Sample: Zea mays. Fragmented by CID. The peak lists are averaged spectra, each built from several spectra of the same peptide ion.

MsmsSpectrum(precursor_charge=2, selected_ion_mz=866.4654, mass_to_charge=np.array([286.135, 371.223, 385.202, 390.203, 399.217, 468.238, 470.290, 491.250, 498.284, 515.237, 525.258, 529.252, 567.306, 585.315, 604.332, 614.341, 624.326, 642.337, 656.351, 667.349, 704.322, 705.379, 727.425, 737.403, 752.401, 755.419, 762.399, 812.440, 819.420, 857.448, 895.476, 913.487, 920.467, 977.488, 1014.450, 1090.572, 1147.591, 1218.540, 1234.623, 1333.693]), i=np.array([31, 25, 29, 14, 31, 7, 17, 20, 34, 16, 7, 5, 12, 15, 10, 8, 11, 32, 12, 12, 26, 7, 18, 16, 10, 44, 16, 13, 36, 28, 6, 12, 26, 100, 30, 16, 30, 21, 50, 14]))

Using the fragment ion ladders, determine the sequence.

Precursor (2+) at m/z 866.4654: neutral mass 1730.916 Da.

y ions: C-terminus first, starting mass water plus a proton (19.018):
y? 390.203: +371.185 = a gap (residues unknown)
y? 491.250: +101.047 = T
y? 604.332: +113.082 = L/I
y? 705.379: +101.047 = T
y? 762.399: +57.020 = G
y? 819.420: +57.021 = G
y? 920.467: +101.047 = T
y? 977.488: +57.021 = G
y? 1090.572: +113.084 = L/I
y? 1147.591: +57.019 = G
y? 1234.623: +87.032 = S
y? 1333.693: +99.070 = V
Last y -> MH+ (whole peptide): 398.23 = a gap (residues unknown)

b ladder, read from the N-terminal end, beginning with a proton (1.007):
b? 286.135: +285.128 = a gap, perhaps E + R
b? 399.217: +113.082 = L/I
b? 498.284: +99.067 = V
b? 585.315: +87.031 = S
b? 642.337: +57.022 = G
b? 755.419: +113.082 = L/I
b? 812.440: +57.021 = G
b? 913.487: +101.047 = T

The steps fix {285.128}LVSGLGTGGTLT{371.185}, where a mass stands for residues that they leave open. Read L as L or I.

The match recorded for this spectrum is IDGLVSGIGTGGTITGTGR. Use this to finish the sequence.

285.128: IDG, 285.132 by calculation
371.185: GTGR, 371.192 by calculation
Calculated mass 1730.916 Da; observed 1730.916 Da.

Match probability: 99%
Assignments: b3 (286.135); a4 (371.223); internal DGLV (385.202); y4 (390.203); b4 (399.217); a5 (470.290); y5 (491.250); b5 (498.284); b6-H2O (567.306); b6 (585.315); y6 (604.332); a7 (614.341); b7-H2O (624.326); b7 (642.337); y15²⁺ (667.349); y7 (705.379); a8 (727.425); b8-H2O (737.403); y17²⁺ (752.401); b8 (755.419); y8 (762.399); b9 (812.440); y9 (819.420); p-H2O²⁺ (857.448); b10-H2O (895.476); b10 (913.487); y10 (920.467); y11 (977.488); y12 (1090.572); y13 (1147.591); y14 (1234.623); y15 (1333.693)